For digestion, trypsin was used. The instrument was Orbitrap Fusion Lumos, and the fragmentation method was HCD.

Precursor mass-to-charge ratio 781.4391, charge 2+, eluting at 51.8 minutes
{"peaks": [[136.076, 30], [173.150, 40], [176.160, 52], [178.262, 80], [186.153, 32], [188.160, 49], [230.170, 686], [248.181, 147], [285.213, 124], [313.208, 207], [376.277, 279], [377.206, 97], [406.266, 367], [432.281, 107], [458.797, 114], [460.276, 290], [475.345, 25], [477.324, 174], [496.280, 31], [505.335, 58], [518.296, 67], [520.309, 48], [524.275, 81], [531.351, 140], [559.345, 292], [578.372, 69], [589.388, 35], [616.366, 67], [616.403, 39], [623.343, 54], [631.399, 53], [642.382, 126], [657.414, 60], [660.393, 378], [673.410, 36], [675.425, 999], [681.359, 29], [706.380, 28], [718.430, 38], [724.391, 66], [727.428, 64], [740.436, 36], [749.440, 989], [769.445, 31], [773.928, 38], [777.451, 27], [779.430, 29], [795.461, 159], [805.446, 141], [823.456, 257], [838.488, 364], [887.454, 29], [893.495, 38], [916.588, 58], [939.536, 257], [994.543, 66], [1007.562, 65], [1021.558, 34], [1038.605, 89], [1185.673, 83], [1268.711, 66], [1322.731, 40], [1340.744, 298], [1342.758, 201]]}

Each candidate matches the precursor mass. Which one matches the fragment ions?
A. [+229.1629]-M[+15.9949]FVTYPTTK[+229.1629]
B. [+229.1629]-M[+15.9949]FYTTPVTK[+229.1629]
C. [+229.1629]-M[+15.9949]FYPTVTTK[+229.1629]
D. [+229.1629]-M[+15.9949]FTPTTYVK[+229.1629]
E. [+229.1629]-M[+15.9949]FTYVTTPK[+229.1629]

Answer: A

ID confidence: secure, 99%
Fragment assignments:
675.43: y4
749.44: precursor-CH4SO^2+
230.17: intact tag
660.39: b4-CH4SO
838.49: y5
559.35: b3-CH4SO
460.28: b2-CH4SO
376.28: y1
823.46: b5-CH4SO
939.54: y6
477.32: y2
377.21: b1
1038.61: y7
1185.67: y8
524.28: b2
578.37: y3
724.39: b4
657.41: y4-H2O
623.34: b3
1021.56: b7-CH4SO
496.28: a2
136.08: immonium Y
887.45: b5
706.38: b4-H2O